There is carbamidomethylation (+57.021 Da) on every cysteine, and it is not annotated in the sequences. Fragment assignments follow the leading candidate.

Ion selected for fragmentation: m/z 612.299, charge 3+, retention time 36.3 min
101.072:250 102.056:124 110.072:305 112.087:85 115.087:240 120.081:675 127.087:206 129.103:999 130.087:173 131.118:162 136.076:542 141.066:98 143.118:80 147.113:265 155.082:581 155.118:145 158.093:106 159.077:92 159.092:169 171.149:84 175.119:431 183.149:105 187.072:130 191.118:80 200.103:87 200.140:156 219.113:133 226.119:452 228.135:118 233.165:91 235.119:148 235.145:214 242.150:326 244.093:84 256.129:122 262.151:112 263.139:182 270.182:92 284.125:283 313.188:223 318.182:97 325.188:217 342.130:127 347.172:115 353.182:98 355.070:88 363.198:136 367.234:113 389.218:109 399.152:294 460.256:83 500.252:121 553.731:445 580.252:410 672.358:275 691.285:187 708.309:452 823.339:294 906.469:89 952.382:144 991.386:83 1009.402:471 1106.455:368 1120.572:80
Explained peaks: 175.12 (y1 +R); 262.15 (y2 +S); 363.20 (y3 +T); 580.25 (y5 +GC); 708.31 (y6 +Q); 823.34 (y7 +D); 952.38 (y8 +E); 1009.40 (y9 +G); 1106.46 (y10 +P); 553.73 (y10++); 242.15 (b2 +LQ); 313.19 (b3 +A); 460.26 (b4 +F); 158.09 (y1-NH3); 691.29 (y6-NH3); 991.39 (y9-H2O); 270.18 (internal LGV); 284.13 (internal PGE); 318.18 (internal FLG); 347.17 (internal QAF); 367.23 (internal LGVP); 389.22 (internal AFLG); 399.15 (internal PGED); 101.07 (imm(Q)); 102.06 (imm(E)); 112.09 (imm(R-NH3)); 120.08 (imm(F))
Proposed peptide: LQAFLGVPGEDQGCTSR - 0.99
PTMs: only the fixed ones | Chemical formula: C77H123N23O27S | Calculated mass: 1833.8679 Da | Bonds covered: 12 of 16 | From protein: Angiotensinogen (AGT, F6W4R2) | Location: 173-189 | Organism: Equus caballus | Measured neutral mass: 1833.875 Da | Residues the ladder does not order: L1-Q2, L5-V7, G13-C14

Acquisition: The biological material was derived from Equus caballus. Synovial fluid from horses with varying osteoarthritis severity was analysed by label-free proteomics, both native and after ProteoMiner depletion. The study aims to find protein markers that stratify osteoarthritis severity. Proteolysis was carried out with trypsin. The data come from Q Exactive.